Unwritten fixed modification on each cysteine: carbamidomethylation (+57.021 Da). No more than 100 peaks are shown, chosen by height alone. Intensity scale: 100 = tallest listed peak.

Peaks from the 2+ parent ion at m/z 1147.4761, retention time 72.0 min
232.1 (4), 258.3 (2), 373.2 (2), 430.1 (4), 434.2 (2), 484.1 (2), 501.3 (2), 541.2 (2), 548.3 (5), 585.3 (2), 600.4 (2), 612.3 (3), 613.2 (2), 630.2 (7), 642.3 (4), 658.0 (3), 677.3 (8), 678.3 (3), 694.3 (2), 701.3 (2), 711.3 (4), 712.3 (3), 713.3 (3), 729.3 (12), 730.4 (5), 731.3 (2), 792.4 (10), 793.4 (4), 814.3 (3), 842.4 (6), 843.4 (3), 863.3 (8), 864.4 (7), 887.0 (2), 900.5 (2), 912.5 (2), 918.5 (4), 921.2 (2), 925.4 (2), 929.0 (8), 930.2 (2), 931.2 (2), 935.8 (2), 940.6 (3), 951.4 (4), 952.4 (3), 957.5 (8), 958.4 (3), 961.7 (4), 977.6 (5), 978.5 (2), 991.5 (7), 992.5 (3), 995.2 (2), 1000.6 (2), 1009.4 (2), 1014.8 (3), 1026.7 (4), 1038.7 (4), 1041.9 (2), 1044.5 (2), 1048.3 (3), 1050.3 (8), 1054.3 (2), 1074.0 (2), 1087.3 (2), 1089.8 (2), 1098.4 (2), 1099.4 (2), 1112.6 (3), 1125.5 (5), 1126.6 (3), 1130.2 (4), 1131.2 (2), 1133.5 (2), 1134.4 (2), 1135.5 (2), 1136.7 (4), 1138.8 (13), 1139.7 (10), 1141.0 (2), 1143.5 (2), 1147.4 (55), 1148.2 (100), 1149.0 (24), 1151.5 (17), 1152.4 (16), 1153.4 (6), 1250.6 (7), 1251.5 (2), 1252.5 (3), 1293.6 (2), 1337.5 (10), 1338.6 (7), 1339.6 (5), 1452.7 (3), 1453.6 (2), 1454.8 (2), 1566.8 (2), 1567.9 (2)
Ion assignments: 232.1 [y2 +GR], 434.2 [y4 +SD], 548.3 [y5 +N], 677.3 [y6 +E], 792.4 [y7 +D], 863.3 [y8 +A], 991.5 [y9 +Q], 1151.5 [y10 +C], 1250.6 [y11 +V], 1337.5 [y12 +S], 1452.7 [y13 +D], 961.7 [y17++], 373.2 [b4], 501.3 [b5 +Q], 630.2 [b6 +E], 729.3 [b7 +V], 842.4 [b8 +L], 957.5 [b9 +D], 1044.5 [b10 +S], 1143.5 [b11 +V], 1133.5 [y10-H2O], 612.3 [b6-H2O], 711.3 [b7-H2O], 1125.5 [b11-H2O], 701.3 [a7], 1138.8 [precursor-H2O++], 678.3 [y6 isotope], 730.4 [b7 isotope], 793.4 [y7 isotope], 843.4 [b8 isotope], 958.4 [b9 isotope], 992.5 [y9 isotope], 1251.5 [y11 isotope], 1338.6 [y12 isotope], 1453.6 [y13 isotope]
Rank 1: AEGDQEVLDSVCQADENSDGR
Certainty: 99%
Molecular formula: C88H140N28O42S
Monoisotopic mass: 2292.9401 Da
Intensity explained: 33%
Backbone bonds with an ion: 15 of 20
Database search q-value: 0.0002
Protein match: M-phase phosphoprotein 8 (MPHOSPH8, Q99549)
Organism: Homo sapiens
Observed mass: 2292.938 Da
Order taken from the database: A1-D4, S18-D19, G20-R21

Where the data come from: Source organism: Homo sapiens. The sample: strain: HEK293 Flp-In T-REx; material: centrosome-nucleus complexes; extract: streptavidin pull-down (BioID). The digesting enzyme was trypsin. Spectra were recorded on Orbitrap Fusion using CID fragmentation. Expect fragment mass errors of up to 0.5 m/z.